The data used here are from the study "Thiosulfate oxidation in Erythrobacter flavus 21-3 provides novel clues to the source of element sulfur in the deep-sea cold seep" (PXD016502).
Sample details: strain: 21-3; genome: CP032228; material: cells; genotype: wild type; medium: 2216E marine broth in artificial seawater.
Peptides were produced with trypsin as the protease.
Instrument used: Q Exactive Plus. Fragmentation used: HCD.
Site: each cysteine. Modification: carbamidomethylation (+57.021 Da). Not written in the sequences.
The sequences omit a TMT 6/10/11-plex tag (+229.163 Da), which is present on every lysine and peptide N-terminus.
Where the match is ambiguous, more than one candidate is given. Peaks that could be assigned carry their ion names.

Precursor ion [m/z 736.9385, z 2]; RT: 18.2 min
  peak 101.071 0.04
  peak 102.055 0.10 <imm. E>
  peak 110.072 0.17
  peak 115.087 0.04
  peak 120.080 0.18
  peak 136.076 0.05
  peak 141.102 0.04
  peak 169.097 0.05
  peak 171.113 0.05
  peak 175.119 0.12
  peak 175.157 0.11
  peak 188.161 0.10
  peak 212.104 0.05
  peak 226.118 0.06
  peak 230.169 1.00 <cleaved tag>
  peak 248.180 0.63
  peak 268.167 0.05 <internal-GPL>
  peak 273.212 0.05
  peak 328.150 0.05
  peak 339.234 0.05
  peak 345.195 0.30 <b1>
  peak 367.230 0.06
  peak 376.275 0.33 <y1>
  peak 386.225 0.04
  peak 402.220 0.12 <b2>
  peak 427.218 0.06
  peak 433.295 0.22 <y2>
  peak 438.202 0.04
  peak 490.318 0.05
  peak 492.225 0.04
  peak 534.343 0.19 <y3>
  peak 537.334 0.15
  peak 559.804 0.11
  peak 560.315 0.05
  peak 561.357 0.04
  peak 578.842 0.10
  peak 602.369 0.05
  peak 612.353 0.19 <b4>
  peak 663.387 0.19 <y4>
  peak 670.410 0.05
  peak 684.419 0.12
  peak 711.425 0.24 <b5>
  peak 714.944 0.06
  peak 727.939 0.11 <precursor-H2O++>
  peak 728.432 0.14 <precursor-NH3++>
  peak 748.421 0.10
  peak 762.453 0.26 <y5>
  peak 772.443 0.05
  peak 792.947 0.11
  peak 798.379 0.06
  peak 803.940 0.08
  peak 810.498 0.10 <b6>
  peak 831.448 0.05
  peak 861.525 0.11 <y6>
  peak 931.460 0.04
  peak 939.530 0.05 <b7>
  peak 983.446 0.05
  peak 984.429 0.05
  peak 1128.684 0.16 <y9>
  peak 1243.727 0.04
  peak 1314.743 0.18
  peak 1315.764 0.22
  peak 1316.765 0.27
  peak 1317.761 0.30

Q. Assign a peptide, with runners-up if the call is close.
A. DGPLVVETGK
Probability: 0.99

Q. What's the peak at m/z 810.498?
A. The annotation at m/z 810.498 is b6, which stands for the first 6 residues (DGPLVV), charge 1+.

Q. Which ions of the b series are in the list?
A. b1, b2, b4, b5, b6 and b7.

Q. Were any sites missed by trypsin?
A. The peptide contains none.

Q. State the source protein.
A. Phosphoenolpyruvate carboxykinase (ATP) (pckA, A0A3T1CHC5), residues 44 to 53.